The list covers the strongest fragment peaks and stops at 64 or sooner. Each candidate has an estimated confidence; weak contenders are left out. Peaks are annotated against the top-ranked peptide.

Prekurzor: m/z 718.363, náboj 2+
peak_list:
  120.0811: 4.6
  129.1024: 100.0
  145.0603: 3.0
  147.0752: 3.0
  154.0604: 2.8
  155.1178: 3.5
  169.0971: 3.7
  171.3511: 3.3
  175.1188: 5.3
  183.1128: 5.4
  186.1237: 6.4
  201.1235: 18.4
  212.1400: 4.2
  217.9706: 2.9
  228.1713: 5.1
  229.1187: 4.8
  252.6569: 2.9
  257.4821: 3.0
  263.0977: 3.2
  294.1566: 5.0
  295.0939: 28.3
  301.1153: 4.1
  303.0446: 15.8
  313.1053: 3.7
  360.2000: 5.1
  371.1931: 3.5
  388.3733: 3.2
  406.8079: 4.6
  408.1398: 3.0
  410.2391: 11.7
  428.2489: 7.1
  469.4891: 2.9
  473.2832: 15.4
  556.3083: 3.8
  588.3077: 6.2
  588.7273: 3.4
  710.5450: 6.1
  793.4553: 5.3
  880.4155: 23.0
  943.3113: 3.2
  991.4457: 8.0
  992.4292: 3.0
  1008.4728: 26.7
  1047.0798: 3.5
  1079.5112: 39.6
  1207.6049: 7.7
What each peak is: y1 = 175.1188, y3 = 360.2000, y4 = 473.2832, y5 = 588.3077, y7 = 880.4155, y8 = 1008.4728, y9 = 1079.5112, y10 = 1207.6049, b2 = 229.1187, b4 = 428.2489, b5 = 556.3083, y8-NH3 = 991.4457, b4-H2O = 410.2391, a2 = 201.1235, int(VK) = 228.1713, int(YED) = 408.1398
Suggested sequence: EVKAQYEDIANR [0.99]
Modifications: none; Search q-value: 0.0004; Specificity: one end was not made by the enzyme

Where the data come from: Source organism: Homo sapiens. Conditioned medium collected 24 h after 10 µM forskolin stimulation; 10 kDa filtrate peptides desalted by C18 and SCX STAGE tips; nano-LC on Poroshell C18 (95 min gradient), Orbitrap HF-X, data-dependent top-15 HCD. The sample: material: organoid conditioned medium; treatment: forskolin; dose: 10 µM; time: 24 h secretion after 5 days differentiation; extract: 10 kDa filtrate, endogenous peptides. Protease for the digest: trypsin. These are HCD spectra.